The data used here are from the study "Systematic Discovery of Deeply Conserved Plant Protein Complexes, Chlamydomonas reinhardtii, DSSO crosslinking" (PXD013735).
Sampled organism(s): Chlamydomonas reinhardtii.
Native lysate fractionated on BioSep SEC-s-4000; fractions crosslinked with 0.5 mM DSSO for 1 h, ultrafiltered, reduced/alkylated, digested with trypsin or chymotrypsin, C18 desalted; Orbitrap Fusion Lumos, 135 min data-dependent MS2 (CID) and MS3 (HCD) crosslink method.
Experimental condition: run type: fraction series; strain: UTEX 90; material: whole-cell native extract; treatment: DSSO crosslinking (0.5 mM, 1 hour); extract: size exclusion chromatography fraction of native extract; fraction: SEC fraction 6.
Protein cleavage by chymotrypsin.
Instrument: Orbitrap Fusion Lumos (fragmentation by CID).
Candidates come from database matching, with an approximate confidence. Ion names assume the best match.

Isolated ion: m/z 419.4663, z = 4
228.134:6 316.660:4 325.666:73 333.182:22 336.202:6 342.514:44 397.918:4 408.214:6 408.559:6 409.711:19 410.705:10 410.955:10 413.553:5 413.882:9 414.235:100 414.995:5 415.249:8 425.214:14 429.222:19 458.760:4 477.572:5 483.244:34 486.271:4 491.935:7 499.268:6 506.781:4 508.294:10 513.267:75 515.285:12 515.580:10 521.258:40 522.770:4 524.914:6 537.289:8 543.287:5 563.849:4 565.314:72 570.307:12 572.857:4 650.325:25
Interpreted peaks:
- 425.214: y3
- 650.325: y5
- 325.666: y5++
- 409.711: y7++
- 483.244: y13+++
- 521.258: y14+++
- 228.134: b2
- 429.222: b8++
- 513.267: b10++
- 342.514: b10+++
- 316.660: b6-NH3++
Potential peptides:
  LNLHGNAHPAPQSRY: 0.90
PTMs: none
Monoisotopic mass: 1673.8386 Da
Error: -1.5 ppm
Intensity explained: 49%
Bond coverage: 5 of 14
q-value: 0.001
Precursor neutral mass: 1673.836 Da
Stretches of unproven order: L3-H8, P9-A10, P11-Q12, S13-Y15